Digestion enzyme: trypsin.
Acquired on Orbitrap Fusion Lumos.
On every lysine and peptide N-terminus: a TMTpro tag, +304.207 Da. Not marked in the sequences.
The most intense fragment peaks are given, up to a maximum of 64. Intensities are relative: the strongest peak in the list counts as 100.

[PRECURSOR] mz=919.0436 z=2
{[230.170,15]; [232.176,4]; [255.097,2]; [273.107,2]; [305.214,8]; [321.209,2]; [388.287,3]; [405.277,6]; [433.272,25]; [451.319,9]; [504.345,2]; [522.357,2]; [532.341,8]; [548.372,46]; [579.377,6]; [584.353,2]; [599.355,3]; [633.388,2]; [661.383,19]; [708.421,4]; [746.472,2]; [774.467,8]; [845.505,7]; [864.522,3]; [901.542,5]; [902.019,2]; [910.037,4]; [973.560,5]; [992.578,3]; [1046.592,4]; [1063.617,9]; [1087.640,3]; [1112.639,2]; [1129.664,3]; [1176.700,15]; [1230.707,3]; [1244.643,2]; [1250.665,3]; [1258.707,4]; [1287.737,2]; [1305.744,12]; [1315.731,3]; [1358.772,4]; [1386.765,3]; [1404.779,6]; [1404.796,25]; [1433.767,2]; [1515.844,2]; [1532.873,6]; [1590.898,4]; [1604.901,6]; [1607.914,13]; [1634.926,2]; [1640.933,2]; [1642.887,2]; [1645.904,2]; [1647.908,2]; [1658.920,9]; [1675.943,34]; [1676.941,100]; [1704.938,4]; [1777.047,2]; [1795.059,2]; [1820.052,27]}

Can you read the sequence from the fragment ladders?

The precursor m/z of 919.0436 at charge 2+ translates to a neutral mass of 1836.073 Da.

We read the y series from the C-terminus, starting from water plus a proton (19.018):
y1 451.319: +432.301 = K(+304.21)
y2 522.357: +71.038 = A
y3 579.377: +57.020 = G
y4 708.421: +129.044 = E
y5 864.522: +156.101 = R
y6 992.578: +128.056 = Q
y7 1063.617: +71.039 = A
y8 1176.700: +113.083 = L/I
y9 1305.744: +129.044 = E
What remains between the final y ion and the whole peptide (MH+)? 531.34 = possibly A + R, or L/I + N, or Q + V, after taking off the terminal +304.21

b series, read from the N-terminus, starting from a proton (1.007):
b1 433.272: +432.265 = Q with the terminal +304.21
b2 532.341: +99.069 = V
b3 661.383: +129.042 = E
b4 774.467: +113.084 = L/I
b5 845.505: +71.038 = A
b6 973.560: +128.055 = Q
b7 1129.664: +156.104 = R
b8 1258.707: +129.043 = E
b9 1315.731: +57.024 = G
b10 1386.765: +71.034 = A
Last b ion to MH+ minus water: 432.30 = K(+304.21)

Match = QVEIAQREGAK, mass (calc.) = 1836.071 Da. These steps cannot tell L from I.

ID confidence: near certain
Peak annotations: b1 (433.272), b3 (661.383), y8 (1176.700), y9 (1305.744), y7 (1063.617), y1 (451.319), b4 (774.467), tag ion (305.214), b2 (532.341), b5 (845.505), a1 (405.277), y3 (579.377), b6 (973.560), y7-NH3 (1046.592), b8 (1258.707), a10 (1358.772), y4 (708.421), parent-H2O²⁺ (910.037), y5 (864.522), b10 (1386.765), a8 (1230.707), y6 (992.578), b9 (1315.731), b7 (1129.664), y9-H2O (1287.737), y2 (522.357), a2 (504.345), a3 (633.388), a4 (746.472), b7-NH3 (1112.639)